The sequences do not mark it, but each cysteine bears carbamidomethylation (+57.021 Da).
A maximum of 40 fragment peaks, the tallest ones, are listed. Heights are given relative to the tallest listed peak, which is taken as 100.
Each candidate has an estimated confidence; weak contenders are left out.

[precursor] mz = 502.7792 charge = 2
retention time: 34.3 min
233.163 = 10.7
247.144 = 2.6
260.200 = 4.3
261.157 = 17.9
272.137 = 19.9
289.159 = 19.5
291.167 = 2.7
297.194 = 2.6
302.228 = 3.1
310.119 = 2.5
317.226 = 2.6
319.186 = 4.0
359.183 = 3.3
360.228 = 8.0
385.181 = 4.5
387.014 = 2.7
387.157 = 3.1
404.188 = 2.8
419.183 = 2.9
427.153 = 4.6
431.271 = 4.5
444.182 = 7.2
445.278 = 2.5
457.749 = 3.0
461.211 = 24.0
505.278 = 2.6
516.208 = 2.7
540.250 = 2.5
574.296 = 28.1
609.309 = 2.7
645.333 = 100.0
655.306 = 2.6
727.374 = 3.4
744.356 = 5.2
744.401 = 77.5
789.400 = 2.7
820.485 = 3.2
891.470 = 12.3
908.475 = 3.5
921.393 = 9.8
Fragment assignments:
| m/z | ion |
|---|---|
| 289.16 | y(2) +NR |
| 404.19 | y(3) +D |
| 461.21 | y(4) +G |
| 574.30 | y(5) +I |
| 645.33 | y(6) +A |
| 744.40 | y(7) +V |
| 891.47 | y(8) +F |
| 261.16 | b(2) +LF |
| 360.23 | b(3) +V |
| 431.27 | b(4) +A |
| 272.14 | y(2)-NH3 |
| 444.18 | y(4)-NH3 |
| 727.37 | y(7)-NH3 |
| 233.16 | a(2) |
| 247.14 | FV internal |
Assignment: LFVAIGDNR
Confidence: confident, 99%
Modified residues: none
Molecular formula: C45H73N13O13
Calculated monoisotopic mass: 1003.5451 Da
Bond coverage: 7 of 8
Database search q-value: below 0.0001
Source protein: UDP-perosamine 4-acetyl transferase PerB (perB, A0A0H3C781)
Position in protein: 69-77
Measured neutral mass: 1003.544 Da
Order not fixed by the main ion series: N8-R9

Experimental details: Organism of origin: Caulobacter vibrioides NA1000. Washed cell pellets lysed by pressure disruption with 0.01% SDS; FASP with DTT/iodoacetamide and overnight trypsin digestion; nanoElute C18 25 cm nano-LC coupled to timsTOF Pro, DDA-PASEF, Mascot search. Sample details: strain: NA1000; material: whole cells. Digest: trypsin. Which instrument? timsTOF Pro.